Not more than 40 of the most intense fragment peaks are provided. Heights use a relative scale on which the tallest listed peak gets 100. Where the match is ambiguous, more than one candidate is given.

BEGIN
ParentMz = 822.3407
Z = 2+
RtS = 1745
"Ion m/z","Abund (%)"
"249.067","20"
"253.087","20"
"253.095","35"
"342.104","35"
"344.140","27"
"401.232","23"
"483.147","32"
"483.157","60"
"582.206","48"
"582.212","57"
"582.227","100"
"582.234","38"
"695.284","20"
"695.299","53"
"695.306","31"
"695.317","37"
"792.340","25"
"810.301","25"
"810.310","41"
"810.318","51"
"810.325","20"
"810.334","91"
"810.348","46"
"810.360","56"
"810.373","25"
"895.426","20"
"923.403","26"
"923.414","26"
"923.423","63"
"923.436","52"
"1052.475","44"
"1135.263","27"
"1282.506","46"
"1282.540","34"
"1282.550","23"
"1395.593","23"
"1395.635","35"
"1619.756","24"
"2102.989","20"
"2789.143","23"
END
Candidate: HDDDVIDIEDDLDD (confident)
Modifications: none
Formula: C66H98N16O33
Error: +11.3 ppm
Explained intensity: 24%
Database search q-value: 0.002
Source protein: Calnexin (CANX, P27824)
Species: Homo sapiens
Neutral mass: 1642.667 Da
Order not shown by the fragments: H1-D2, E9-D11
Fragment assignments: y2 = 249.067 | b2 = 253.095 | y3-H2O = 344.140 | b4 = 483.147 | b5 = 582.212 | b6 = 695.299 | b7 = 810.325 | a8 = 895.426 | b8 = 923.414 | b11 = 1282.506 | b12 = 1395.593

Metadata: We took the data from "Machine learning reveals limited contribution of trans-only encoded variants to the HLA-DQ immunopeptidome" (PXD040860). The specimen is from Homo sapiens. Conditions of this sample: run type: fraction series; strain: IHW09063; material: HLA-homozygous B lymphoblastoid cells; medium: RPMI with 15% fetal bovine serum and sodium pyruvate; extract: HLA-DQ-bound peptides (SPVL3 antibody affinity eluate); fraction: RP-HPLC fraction 22. Keep in mind that nobody digested this sample with a protease before measuring it. MS used: TripleTOF 5600.